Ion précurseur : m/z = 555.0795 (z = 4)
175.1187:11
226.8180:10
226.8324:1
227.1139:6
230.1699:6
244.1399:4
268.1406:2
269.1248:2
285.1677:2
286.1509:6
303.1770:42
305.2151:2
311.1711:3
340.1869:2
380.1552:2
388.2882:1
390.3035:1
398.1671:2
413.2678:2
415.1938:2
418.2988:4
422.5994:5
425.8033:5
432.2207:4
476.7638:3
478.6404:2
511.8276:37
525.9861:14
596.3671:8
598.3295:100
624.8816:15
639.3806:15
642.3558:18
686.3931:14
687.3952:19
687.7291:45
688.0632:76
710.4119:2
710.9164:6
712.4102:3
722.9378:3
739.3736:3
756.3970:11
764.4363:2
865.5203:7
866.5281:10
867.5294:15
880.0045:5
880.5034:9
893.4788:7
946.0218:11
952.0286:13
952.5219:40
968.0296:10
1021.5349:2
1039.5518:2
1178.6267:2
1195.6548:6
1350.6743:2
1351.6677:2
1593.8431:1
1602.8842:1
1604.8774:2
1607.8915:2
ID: [TMTpro]-LK[TMTpro]GDSRPVNPLEQR
Probability: 99%
Modifications: a TMTpro tag on the N-terminus and a TMTpro tag on K2
Elemental formula: C84[13C]14H167N25[15N]4O28
Calculated mass: 2216.2886 Da
Error: +0.1 ppm
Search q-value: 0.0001
Precursor neutral mass: 2216.289 Da
Interpreted peaks: y1 +R = 175.1187, y2 +Q = 303.1770, y3 +E = 432.2207, y5 +PL = 642.3558, y6 +N = 756.3970, y8 +PV = 952.5219, y8^2+ = 476.7638, y10 +SR = 1195.6548, y10^2+ = 598.3295, b1 +[TMTpro]-L = 418.2988, b2^2+ +K[TMTpro] = 425.8033, b4^2+ +GD = 511.8276, b6^3+ +SR = 422.5994, b9^3+ +PVN = 525.9861, y2-18 = 285.1677, y2-17 = 286.1509, y3-17 = 415.1938, y6-17 = 739.3736, y10-17 = 1178.6267, y12-17 = 1350.6743, b6-17^2+ = 624.8816, b8-17^2+ = 722.9378, a1 = 390.3035, int SR = 244.1399, int PVN = 311.1711, int PLE = 340.1869, whole tag = 305.2151, y12-17 M+1 = 1351.6677

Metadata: The sample was digested using trypsin. Mass spectrometer: Orbitrap Fusion Lumos.